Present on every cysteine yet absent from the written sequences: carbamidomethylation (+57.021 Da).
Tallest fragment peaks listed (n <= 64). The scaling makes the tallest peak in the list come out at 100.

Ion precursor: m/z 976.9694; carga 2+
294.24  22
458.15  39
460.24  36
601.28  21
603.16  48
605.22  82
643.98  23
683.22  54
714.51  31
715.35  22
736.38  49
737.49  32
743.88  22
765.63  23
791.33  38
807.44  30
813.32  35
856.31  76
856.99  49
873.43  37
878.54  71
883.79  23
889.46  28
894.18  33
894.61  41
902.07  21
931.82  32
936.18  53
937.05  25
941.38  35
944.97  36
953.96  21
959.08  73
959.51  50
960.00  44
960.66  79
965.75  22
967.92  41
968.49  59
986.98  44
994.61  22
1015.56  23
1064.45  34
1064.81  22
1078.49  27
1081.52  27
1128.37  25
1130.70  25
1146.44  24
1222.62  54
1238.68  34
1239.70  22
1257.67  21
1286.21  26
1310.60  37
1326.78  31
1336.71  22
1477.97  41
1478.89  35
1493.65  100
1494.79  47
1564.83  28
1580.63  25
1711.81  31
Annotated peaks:
y6 605.22
y7 736.38
y8 807.44
y9 878.54
y11 1064.45
y13 1222.62
y16 1477.97
y17 1564.83
y18 1711.81
y18^2+ 856.31
b9 889.46
b12 1146.44
b4-H2O 458.15
b12-H2O 1128.37
precursor-H2O^2+ 967.92
y16 isotope 1478.89
Sequence: LQM[+15.9949]SPASGTSVAAMNSGTVK (99%)
Chemical formula: C79H137N23O30S2
Error: -5.2 ppm
Bonds covered: 9 of 19
Protein match: AP-1 complex subunit gamma (AB1Y20_000295, A0AB34K4Y2)
Organism: Prymnesium parvum
Order not shown by the fragments: L1-Q2, P5-S7, G8-T9, S10-V11, N15-K20

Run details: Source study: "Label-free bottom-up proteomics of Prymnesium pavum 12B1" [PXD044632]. The origin of the sample is Prymnesium parvum. Conditions of this sample: strain: 12B1; material: lyophilized cell pellet; extract: tryptic peptides (urea/SDS lysate). Protease used: trypsin. MS instrument: Orbitrap Fusion | fragmentation: CID. Fragment masses are of low resolution, good to about 0.5 m/z.